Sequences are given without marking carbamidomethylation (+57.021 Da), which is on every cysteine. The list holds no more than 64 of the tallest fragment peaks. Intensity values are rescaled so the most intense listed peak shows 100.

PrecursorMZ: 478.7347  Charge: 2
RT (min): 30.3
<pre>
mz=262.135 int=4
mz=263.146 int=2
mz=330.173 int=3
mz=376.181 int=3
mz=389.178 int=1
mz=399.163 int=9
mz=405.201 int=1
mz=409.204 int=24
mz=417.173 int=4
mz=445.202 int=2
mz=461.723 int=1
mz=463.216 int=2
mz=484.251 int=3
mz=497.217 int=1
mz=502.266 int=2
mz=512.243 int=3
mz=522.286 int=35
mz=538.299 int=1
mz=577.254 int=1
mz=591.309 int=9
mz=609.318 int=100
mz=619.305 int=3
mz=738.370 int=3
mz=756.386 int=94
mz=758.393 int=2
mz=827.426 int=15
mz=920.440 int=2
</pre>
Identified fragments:
- 262.135: y3 +GSV
- 409.204: y4 +F
- 522.286: y5 +L
- 609.318: y6 +S
- 591.309: y6-H2O
- 417.173: b4-H2O
ID: AFESLFGSV
Estimated confidence: high, 99%
Other possibilities: none
PTMs: none
Chemical formula: C45H65N9O14
Precursor error: -10.7 ppm
Share of listed intensity explained: 53%
Neutral mass: 955.455 Da
Termini: one end was not made by the enzyme
Residues the ladder does not order: A1-E3, G7-V9

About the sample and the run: Organism(s): Periconia digitata. Sample details: strain: Y3 (CNCM I-4278); material: mycelium. Protease for the digest: trypsin. The instrument in this experiment was timsTOF Pro.